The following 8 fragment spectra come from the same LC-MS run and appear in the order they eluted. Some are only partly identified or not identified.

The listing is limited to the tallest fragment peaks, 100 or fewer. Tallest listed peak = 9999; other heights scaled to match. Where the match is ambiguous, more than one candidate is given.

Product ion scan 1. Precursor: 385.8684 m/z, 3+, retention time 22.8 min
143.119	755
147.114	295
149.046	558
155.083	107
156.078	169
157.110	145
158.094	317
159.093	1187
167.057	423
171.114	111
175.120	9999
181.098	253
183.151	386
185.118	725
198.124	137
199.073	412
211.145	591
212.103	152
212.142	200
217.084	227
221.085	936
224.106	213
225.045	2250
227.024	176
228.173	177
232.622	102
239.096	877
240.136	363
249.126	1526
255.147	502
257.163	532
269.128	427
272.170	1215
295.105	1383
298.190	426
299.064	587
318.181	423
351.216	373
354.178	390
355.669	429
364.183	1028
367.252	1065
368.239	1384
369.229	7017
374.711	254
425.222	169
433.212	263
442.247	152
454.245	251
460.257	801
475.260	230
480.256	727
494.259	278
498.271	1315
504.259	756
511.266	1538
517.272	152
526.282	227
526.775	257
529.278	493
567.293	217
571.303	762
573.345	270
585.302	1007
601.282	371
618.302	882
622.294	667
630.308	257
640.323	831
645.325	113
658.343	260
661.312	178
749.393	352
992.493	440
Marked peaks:
  175.120 y1
  369.229 y3
  498.271 y4
  272.170 y2
  159.093 imm(W)
  585.302 y5
  640.323 b5-H2O
  571.303 b4
  480.256 y4-H2O
  185.118 y3^2
  257.163 b2
  255.147 y2-NH3
  199.073 internal SE-H2O
  351.216 y3-H2O
  240.136 b2-NH3
  158.094 y1-NH3
  658.343 b5
  217.084 internal SE
  567.293 y5-H2O
  157.110 y1-H2O
Peptide call: NK(+14.02)QWSEPPR
P(correct): 85%
Other contenders: anything else [15%]
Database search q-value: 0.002
Taxon: Homo sapiens

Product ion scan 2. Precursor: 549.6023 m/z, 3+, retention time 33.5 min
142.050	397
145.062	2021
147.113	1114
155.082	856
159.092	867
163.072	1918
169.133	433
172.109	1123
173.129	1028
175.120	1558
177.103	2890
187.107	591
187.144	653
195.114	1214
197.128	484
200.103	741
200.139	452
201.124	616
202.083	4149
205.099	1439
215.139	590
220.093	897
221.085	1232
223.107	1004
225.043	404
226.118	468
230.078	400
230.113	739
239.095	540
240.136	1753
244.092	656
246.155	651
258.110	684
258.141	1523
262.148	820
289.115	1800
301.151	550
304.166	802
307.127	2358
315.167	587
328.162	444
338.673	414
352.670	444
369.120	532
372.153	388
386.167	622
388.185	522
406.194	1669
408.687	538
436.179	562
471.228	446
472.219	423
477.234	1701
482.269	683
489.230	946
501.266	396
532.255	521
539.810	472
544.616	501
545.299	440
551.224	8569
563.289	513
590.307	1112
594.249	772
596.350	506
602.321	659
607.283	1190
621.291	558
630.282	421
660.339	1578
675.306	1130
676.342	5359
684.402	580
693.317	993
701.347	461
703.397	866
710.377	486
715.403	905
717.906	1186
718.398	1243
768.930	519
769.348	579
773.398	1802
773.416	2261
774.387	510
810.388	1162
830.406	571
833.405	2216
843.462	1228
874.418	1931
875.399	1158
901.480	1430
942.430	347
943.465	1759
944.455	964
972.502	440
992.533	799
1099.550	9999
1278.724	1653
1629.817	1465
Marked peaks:
  676.342 y6
  874.418 b10
  773.398 y7
  943.465 y9
  240.136 a3
  175.120 y1
  607.283 b7
  155.082 b2
  830.406 y8
  532.255 b6-H2O
  563.289 y5
  338.673 y6^2
Peptide call: GPP(+15.99)GPQGPP(+15.99)GPP(+15.99)GPSFR
P(correct): 35%
Other contenders: anything else [65%]

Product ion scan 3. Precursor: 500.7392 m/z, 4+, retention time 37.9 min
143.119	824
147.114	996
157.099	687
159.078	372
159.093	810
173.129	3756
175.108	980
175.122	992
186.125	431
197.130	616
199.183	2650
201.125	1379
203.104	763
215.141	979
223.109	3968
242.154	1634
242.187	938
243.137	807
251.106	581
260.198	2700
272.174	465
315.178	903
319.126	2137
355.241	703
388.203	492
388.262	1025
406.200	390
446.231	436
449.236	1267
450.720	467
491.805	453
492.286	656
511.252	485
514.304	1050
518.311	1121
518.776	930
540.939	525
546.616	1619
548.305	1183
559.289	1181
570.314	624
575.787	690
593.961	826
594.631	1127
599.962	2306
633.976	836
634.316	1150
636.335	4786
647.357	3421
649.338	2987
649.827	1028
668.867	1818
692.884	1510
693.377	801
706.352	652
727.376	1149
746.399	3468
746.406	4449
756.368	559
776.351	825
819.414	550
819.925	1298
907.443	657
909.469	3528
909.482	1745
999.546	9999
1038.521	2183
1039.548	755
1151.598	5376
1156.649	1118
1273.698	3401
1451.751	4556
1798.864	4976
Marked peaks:
  1151.598 y9
  1451.751 y12
  909.469 y7
  746.399 y6
  649.338 y5
  599.962 y14^3
  1038.521 y8
  668.867 y11^2
  546.616 y13^3
  548.305 y4
  388.262 y3
  175.122 y1
  175.108 a2
  159.093 imm(W)
  203.104 b2
  819.414 y13^2
  511.252 y8-NH3^2
  446.231 y11^3
  186.125 y3-NH3^2
  406.200 internal LEY
Peptide call: TTC(+57.02)WDGKLEYPTC(+57.02)AK(+14.02)R
P(correct): 85%
Other contenders: anything else [15%]
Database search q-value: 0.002

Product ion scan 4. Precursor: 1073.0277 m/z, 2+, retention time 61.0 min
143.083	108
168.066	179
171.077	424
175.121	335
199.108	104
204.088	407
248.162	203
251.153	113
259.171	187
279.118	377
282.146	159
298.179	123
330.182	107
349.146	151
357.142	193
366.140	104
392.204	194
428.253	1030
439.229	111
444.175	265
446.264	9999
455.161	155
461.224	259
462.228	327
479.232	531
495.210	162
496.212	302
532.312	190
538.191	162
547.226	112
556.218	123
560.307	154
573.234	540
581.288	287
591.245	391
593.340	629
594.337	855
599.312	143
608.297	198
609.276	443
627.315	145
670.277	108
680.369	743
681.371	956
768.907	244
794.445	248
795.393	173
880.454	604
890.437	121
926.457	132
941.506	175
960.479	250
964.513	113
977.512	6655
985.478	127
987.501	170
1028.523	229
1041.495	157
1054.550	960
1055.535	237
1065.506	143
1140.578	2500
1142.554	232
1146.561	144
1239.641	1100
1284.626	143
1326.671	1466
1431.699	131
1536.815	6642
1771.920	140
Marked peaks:
  977.512 y9
  1536.815 y14
  1140.578 y10
  1326.671 y12
  1239.641 y11
  880.454 y8
  591.245 b6-H2O
  175.121 y1
  444.175 b5-H2O
  960.479 y9-NH3
  768.907 y14^2
  357.142 b4-H2O
  560.307 internal PLSVY
  298.179 internal PLS
  439.229 y3
Peptide call: GDTTSFPLSVYPPGSTVTYR
P(correct): 90%
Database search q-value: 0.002
Taxon: Homo sapiens

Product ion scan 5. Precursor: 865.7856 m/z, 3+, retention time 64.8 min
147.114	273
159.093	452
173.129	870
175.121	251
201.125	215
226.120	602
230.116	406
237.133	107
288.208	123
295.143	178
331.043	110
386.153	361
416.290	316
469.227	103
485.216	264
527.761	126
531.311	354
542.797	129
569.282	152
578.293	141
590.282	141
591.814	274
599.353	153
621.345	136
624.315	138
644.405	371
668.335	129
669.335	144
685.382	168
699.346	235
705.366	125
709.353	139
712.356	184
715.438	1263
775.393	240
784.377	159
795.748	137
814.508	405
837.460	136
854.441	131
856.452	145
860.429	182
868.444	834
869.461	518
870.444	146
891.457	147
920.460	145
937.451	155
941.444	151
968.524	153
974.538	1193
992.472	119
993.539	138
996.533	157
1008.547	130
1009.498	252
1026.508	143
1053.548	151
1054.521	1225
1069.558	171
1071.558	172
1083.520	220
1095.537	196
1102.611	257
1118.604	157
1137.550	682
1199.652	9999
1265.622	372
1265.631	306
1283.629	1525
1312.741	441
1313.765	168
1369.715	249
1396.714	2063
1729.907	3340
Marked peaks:
  1199.652 y10
  1396.714 b12
  1283.629 b11
  715.438 y6
  1054.521 b9
  974.538 y8
  173.129 a2
  868.444 b8
  1137.550 b10-H2O
  226.120 internal PQ
  159.093 imm(W)
  1312.741 y11
  230.116 internal TQ
  814.508 y7
  1265.622 b11-H2O
  644.405 y5
  386.153 internal PQC(+57.02)
  531.311 y4
  416.290 y3
  591.814 y10-NH3^2
  147.114 y1
  1102.611 y9
  201.125 b2
  712.356 b6
  569.282 b10-H2O^2
  578.293 b10^2
  542.797 y9-H2O^2
  527.761 b9^2
Peptide call: SITC(+57.02)IHGVWTQLPQC(+57.02)VAIDK(+27.99)LK
P(correct): 90%
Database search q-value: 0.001
Taxon: Homo sapiens

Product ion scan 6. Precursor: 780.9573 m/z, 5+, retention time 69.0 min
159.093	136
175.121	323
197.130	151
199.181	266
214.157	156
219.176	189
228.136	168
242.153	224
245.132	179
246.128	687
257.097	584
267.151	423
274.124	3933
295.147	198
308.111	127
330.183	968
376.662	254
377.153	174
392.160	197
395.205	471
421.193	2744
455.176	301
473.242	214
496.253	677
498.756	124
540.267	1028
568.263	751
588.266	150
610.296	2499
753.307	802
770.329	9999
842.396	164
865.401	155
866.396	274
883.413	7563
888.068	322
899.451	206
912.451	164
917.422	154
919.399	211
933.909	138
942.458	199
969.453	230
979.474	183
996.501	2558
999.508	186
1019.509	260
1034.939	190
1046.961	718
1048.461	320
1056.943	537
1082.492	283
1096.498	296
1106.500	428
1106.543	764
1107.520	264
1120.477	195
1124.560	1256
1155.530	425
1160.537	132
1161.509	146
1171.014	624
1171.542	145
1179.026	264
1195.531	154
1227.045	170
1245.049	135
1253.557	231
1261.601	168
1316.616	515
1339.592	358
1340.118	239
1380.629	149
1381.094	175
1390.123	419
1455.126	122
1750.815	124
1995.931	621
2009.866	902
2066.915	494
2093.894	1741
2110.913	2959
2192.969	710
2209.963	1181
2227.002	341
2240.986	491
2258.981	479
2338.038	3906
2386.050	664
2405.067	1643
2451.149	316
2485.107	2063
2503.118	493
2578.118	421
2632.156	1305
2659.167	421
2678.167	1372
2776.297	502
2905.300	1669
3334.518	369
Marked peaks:
  770.329 y6
  883.413 y7
  274.124 b2
  421.193 b3
  996.501 y8
  610.296 y5
  2905.300 b26
  2405.067 b21
  2678.167 b24
  1124.560 y9
  540.267 a4
  753.307 y6-NH3
  1106.543 y9-H2O
  568.263 b4
  246.128 a2
  496.253 y4
  2258.981 b20-NH3
  395.205 y3
  1155.530 b9
  267.151 internal FF-CO
  1339.592 b24^2
  175.121 y1
  455.176 internal C(+57.02)FF
  866.396 y7-NH3
  1107.520 y9-NH3
  376.662 y6-H2O^2
  242.153 internal QI
  473.242 internal PFVE
  295.147 internal FF
  979.474 y8-NH3
  245.132 internal FP
  377.153 y6-NH3^2
  228.136 internal VQ
  214.157 internal QI-CO
  865.401 y7-H2O
  1195.531 b10-NH3
  1380.629 b25-NH3^2
  308.111 internal C(+57.02)F
  498.756 y8^2
Peptide call: LC(+57.02)FFPFVEN(+0.98)GHSESSGQTHLEGDTVQIIC(+57.02)NTGYR
P(correct): 70%
Other contenders: anything else [30%]

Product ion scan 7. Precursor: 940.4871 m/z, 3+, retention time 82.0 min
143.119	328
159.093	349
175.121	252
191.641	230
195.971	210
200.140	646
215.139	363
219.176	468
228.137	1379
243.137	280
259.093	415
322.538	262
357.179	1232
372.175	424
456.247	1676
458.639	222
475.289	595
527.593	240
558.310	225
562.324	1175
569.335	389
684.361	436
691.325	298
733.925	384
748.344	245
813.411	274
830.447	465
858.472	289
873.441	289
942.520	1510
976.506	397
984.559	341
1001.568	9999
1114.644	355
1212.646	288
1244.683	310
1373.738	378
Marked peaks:
  1001.568 y9
  456.247 b4
  228.137 b2
  357.179 b3
  562.324 y5
  200.140 a2
  475.289 y4
  830.447 b7
  372.175 internal IEE
  259.093 internal EE
  569.335 b5
  215.139 internal LE-CO
  1114.644 y10
  243.137 internal LE
  813.411 b7-NH3
Peptide call: NLEVLNFFNN(+0.98)QIEELPTQISSLQK
P(correct): 25%
Other contenders: NLEVLNFFN(+0.98)NQIEELPTQISSLQK [20%]; NLEVLN(+0.98)FFNNQIEELPTQISSLQK [20%]; NLEVLNFFNNQ(+0.98)IEELPTQISSLQK [10%]; anything else [25%]
The peaks do not settle the modification site.

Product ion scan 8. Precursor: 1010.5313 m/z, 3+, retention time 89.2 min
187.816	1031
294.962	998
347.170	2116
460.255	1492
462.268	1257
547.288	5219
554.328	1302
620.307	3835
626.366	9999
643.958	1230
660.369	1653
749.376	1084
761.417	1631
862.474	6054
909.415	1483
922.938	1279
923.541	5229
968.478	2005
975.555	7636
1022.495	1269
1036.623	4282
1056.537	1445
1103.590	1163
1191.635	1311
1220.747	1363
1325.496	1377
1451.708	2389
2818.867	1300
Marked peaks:
  626.366 b5
  975.555 y9
  862.474 y8
  923.541 b8
  547.288 y5
  1036.623 b9
  1451.708 y13
  347.170 y3
  660.369 y6
  761.417 y7
  460.255 y4
  1220.747 b11
  554.328 b10^2
  462.268 b8^2
  1103.590 y21^2
Peptide call: (+57.02)-KQNVVPTVLALGSDVDM(+15.99)DVLTTLSLGDR
P(correct): 30%
Other contenders: K(+57.02)QNVVPTVLALGSDVDM(+15.99)DVLTTLSLGDR [5%]; anything else [65%]
The peaks do not settle the modification site.

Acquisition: The sample was obtained from Homo sapiens. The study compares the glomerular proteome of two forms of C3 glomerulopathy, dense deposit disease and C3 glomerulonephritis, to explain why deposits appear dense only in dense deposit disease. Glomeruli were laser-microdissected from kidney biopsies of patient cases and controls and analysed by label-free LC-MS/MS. Recorded for this sample: material: laser-microdissected glomeruli (FFPE kidney biopsy); clinical group: C3 glomerulonephritis. Proteins were digested with trypsin.